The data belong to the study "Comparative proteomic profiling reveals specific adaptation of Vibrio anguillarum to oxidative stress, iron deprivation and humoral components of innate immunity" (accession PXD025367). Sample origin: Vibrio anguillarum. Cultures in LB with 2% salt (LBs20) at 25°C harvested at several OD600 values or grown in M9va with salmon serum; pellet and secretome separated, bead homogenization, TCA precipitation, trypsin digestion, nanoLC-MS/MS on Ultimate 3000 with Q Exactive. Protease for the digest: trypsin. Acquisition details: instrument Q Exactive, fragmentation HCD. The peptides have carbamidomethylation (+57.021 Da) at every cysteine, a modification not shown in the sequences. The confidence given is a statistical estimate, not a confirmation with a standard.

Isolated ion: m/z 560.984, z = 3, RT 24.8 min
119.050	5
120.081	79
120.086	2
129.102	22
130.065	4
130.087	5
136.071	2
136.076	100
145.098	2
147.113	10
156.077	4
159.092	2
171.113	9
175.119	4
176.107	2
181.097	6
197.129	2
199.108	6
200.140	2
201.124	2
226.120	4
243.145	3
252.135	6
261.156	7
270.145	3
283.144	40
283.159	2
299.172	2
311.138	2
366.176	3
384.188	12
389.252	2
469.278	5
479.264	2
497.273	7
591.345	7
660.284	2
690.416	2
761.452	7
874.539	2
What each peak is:
y_1 +K	147.113
y_3 +NK	389.252
y_5 +TT	591.345
y_6 +V	690.416
y_7 +A	761.452
y_8 +I	874.539
b_2 +YF	311.138
y_1-H2O	129.102
y_1-NH3	130.087
a_2	283.144
internal AV	171.113
internal PT-H2O	181.097
internal PT	199.108
internal VT	201.124
internal NK	243.145
internal PTA-H2O	252.135
internal PTA	270.145
internal ANI	299.172
internal PTAN	384.188
internal PTANI	497.273
F immonium	120.081
Y immonium	136.076
Interpretation: YFPTANIIAVTTNKK (98%)
Modifications: none | Calculated monoisotopic mass: 1679.9247 Da | Matched intensity: 86% | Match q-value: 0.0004 | Organism: Vibrio anguillarum | Observed mass: 1679.930 Da | Order taken from the database: Y1-F2, P3-I7, N13-K14